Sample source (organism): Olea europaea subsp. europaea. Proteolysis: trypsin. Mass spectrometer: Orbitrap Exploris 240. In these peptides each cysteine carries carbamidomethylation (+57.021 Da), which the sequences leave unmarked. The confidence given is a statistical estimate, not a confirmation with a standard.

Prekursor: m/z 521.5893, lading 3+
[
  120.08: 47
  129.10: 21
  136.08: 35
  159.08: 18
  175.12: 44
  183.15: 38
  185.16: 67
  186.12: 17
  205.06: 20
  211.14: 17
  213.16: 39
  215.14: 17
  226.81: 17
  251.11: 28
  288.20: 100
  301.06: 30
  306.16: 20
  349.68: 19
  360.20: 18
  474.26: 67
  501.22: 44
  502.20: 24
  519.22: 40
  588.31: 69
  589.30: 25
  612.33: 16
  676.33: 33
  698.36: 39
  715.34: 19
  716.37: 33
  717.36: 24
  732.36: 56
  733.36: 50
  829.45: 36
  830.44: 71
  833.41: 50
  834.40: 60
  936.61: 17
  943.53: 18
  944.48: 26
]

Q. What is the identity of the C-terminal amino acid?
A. Arginine (R)

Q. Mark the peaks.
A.
175.12: y1
288.20: y2
474.26: y4
588.31: y5
732.36: y7
833.41: y8
205.06: b2
715.34: y7-NH3
502.20: b5-H2O

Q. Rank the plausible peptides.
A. M[Oxidation]GDISPLTGSNGEIR
Estimated confidence: 0.99
Also possible: n/a